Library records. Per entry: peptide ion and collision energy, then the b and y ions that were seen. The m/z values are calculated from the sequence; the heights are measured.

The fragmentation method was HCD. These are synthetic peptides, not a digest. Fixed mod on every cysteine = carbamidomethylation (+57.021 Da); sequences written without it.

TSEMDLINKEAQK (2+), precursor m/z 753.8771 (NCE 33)
147.1128 = 396 [y1]
189.0870 = 465 [b2]
275.1714 = 155 [y2]
318.1296 = 637 [b3]
346.2085 = 413 [y3]
472.2822 = 52 [y8^2]
475.2511 = 276 [y4]
564.1970 = 310 [b5]
595.3159 = 293 [y10^2]
603.3461 = 293 [y5]
659.8372 = 258 [y11^2]
677.2811 = 86 [b6]
703.3532 = 155 [y12^2]
717.3890 = 999 [y6]
830.4730 = 827 [y7]
943.5571 = 517 [y8]
1058.5841 = 827 [y9]
1161.5457 = 86 [b10]
1189.6245 = 413 [y10]
1232.5828 = 69 [b11]
1318.6671 = 86 [y11]

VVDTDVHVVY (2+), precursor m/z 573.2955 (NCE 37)
182.0812 = 380 [y1]
199.1441 = 999 [b2]
281.1496 = 100 [y2]
314.1711 = 160 [b3]
383.6901 = 40 [b7^2]
415.2187 = 30 [b4]
433.2243 = 20 [b8^2]
517.2769 = 460 [y4]
530.2457 = 240 [b5]
616.3453 = 100 [y5]
629.3141 = 80 [b6]
731.3723 = 30 [y6]
766.3730 = 849 [b7]
832.4199 = 40 [y7]
865.4414 = 130 [b8]
947.4469 = 140 [y8]
964.5098 = 10 [b9]
1046.5153 = 30 [y9]

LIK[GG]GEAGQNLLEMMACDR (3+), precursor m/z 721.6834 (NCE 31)
175.1190 = 170 [y1]
227.1754 = 200 [b2]
290.1459 = 40 [y2]
326.6307 = 40 [y5^2]
392.1509 = 30 [y6^2]
450.1765 = 180 [y3]
456.2509 = 70 [b8^2]
469.3133 = 120 [b3]
513.2723 = 280 [b9^2]
521.2137 = 500 [y4]
526.3348 = 20 [b4]
569.8144 = 280 [b10^2]
626.3564 = 70 [b11^2]
652.2542 = 490 [y5]
655.3774 = 50 [b5]
690.8777 = 70 [b12^2]
726.4145 = 70 [b6]
783.2946 = 689 [y6]
911.4945 = 140 [b8]
912.3372 = 999 [y7]
968.9373 = 40 [y16^2]
1138.6215 = 130 [b10]
1252.5482 = 20 [y10]

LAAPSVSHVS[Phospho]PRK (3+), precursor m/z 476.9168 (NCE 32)
147.1128 = 30 [y1]
185.1284 = 999 [b2]
256.1656 = 160 [b3]
400.2667 = 500 [y3]
402.1998 = 40 [y6^2]
445.7158 = 40 [y7^2]
495.2500 = 80 [y8^2]
539.3188 = 190 [b6]
567.2650 = 80 [y4]
587.2924 = 420 [y10^2]
622.8110 = 140 [y11^2]
658.3295 = 90 [y12^2]
666.3334 = 40 [y5]
803.3923 = 50 [y6]
890.4244 = 110 [y7]
989.4928 = 40 [y8]
1076.5248 = 60 [y9]
1173.5776 = 20 [y10]

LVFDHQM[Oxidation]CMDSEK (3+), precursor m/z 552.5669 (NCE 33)
147.1128 = 320 [y1]
213.1598 = 350 [b2]
276.1554 = 80 [y2]
363.1874 = 370 [y3]
478.2144 = 140 [y4]
591.2228 = 569 [y9^2]
609.2549 = 80 [y5]
648.7363 = 200 [y10^2]
690.7727 = 320 [b11^2]
722.2705 = 999 [y11^2]
769.2855 = 130 [y6]
771.8047 = 320 [y12^2]
916.3209 = 140 [y7]
1044.3795 = 80 [y8]
1181.4384 = 20 [y9]
1296.4653 = 20 [y10]